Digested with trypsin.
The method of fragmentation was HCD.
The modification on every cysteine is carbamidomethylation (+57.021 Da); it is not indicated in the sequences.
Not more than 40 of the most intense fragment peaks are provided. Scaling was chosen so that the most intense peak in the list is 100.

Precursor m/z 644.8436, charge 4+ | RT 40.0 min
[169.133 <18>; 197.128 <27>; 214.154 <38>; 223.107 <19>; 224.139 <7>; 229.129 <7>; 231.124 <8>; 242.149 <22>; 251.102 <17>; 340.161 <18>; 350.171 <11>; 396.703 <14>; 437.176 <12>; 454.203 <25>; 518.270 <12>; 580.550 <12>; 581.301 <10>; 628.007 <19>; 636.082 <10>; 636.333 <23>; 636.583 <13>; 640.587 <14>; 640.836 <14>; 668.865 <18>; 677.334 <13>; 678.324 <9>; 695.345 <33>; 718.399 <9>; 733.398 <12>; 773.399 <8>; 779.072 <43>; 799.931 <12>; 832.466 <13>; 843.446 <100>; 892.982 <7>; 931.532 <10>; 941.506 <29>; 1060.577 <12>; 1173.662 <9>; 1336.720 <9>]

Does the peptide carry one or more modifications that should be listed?
None.

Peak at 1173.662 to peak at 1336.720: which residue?
With a residue mass of 163.063, tyrosine (Y) matches the gap of 163.058.

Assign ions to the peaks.
| m/z | ion |
|---|---|
| 518.27 | y4 |
| 733.40 | y6 +SK |
| 832.47 | y7 +V |
| 931.53 | y8 +V |
| 1060.58 | y9 +E |
| 1173.66 | y10 +L |
| 1336.72 | y11 +Y |
| 668.87 | y11++ |
| 718.40 | y12++ +V |
| 799.93 | y13++ +Y |
| 843.45 | y14++ +S |
| 892.98 | y15++ +V |
| 941.51 | y16++ +P |
| 628.01 | y16+++ |
| 779.07 | y21+++ |
| 242.15 | b2 +QL |
| 581.30 | b6 |
| 695.35 | b7 +N |
| 224.14 | b2-H2O |
| 677.33 | b7-H2O |
| 678.32 | b7-NH3 |
| 214.15 | a2 |
| 640.59 | prec-NH3++++ |
| 169.13 | PV-CO internal |
| 197.13 | PV internal |
| 223.11 | SY-CO internal |
| 251.10 | SY internal |
| 340.16 | QNP internal |
| 350.17 | VSY internal |
| 454.20 | PGGQN internal |
| 640.84 | prec-NH3++++ isotope |

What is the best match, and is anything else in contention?
QLPGGQNPVSYVYLEVVSKHFSK - 0.99

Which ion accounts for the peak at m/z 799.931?
The ion y13++ accounts for m/z 799.931: the last 13 residues (YVYLEVVSKHFSK), charge 2+.

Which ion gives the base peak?
The peak at m/z 843.446 is the ion y14++, which here means the last 14 residues (SYVYLEVVSKHFSK), charge 2+.

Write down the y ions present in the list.
y4, y6, y7, y8, y9, y10, y11, y12, y13, y14, y15, y16 and y21.

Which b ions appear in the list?
b2, b6 and b7.